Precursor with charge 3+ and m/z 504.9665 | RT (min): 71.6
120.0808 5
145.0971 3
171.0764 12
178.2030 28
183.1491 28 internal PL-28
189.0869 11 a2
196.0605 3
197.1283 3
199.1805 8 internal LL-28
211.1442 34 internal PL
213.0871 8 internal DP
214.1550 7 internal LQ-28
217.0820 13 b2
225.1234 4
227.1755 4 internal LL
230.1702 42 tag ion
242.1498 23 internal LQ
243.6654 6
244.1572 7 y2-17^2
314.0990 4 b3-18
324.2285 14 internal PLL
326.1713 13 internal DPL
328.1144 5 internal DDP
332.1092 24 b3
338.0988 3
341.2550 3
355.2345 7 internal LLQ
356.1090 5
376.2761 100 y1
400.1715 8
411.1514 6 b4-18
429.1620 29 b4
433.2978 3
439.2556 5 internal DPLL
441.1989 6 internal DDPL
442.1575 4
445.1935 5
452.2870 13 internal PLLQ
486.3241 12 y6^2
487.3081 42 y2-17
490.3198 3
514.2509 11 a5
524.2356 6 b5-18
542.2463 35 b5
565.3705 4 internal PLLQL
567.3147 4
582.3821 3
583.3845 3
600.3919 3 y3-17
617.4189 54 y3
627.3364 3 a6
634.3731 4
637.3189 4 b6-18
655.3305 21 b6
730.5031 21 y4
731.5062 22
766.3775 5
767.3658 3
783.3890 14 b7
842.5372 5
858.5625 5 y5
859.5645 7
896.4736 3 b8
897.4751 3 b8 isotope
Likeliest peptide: TDDPLLQLLQK(tmt) [very strong]
Mods: a TMT 6/10/11-plex tag on K11 | Formula: C65[13C]4H118N15[15N]O21 | Calculated mass: 1511.8762 Da | Precursor error: +1.0 ppm | Cleavages seen: 8 of 10 | Organism: Mus musculus | Stretches of unproven order: T1-D2, L9-Q10

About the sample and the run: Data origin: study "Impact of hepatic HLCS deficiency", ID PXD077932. Sample: Mus musculus. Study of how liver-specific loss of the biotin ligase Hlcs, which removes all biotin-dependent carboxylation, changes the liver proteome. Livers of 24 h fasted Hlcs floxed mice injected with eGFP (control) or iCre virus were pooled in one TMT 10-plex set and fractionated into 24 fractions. Digested with trypsin. The spectra come from Orbitrap Fusion Lumos, and fragmentation was by HCD.